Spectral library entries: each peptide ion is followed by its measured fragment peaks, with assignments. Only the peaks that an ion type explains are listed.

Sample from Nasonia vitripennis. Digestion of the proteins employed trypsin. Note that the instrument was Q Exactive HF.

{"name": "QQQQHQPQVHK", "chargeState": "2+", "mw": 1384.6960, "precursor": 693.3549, "mz": [110.072, 240.097, 257.125, 266.160, 284.171, 383.238, 608.351, 684.349, 684.845, 760.351, 761.334, 873.465, 1085.513], "intensity": [71, 14, 21, 16, 62, 15, 63, 52, 100, 18, 25, 19, 19], "label": ["H immonium", "b2-NH3", "b2", "y2-H2O", "y2", "y3", "y5", "p-H2O++", "p-NH3++", "b6-H2O", "b6-NH3", "y7", "b9-NH3"]}
Certainty: almost certain